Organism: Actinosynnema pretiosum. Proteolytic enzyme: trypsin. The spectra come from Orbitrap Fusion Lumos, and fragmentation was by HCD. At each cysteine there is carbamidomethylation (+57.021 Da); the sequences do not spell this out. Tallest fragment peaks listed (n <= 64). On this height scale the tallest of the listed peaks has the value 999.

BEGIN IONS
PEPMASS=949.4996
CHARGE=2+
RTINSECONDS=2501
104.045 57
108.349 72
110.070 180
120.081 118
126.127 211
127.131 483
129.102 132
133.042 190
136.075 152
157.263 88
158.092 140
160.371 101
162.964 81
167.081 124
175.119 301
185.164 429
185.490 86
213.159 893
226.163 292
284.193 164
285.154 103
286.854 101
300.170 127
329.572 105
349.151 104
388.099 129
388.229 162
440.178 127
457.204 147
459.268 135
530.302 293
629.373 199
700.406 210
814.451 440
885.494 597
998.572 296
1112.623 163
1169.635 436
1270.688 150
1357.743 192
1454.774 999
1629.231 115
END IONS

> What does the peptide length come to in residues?
The peptide has 20 residues.

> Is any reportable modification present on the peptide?
Modifications to report: none.

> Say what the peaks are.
{"133.042": "imm(C(cam))", "158.092": "y1-NH3", "175.119": "y1", "185.164": "a2", "213.159": "b2", "284.193": "b3", "285.154": "int. GNL", "300.170": "y3-NH3", "388.229": "y4", "457.204": "int. PSTGN", "459.268": "y5", "530.302": "y6", "629.373": "y7", "700.406": "y8", "814.451": "y9", "885.494": "y10", "998.572": "y11", "1112.623": "y12", "1169.635": "y13", "1270.688": "y14", "1454.774": "y16"}

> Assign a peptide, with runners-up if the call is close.
VLACPSTGNLANAVAAAAAR
Reliability: 99%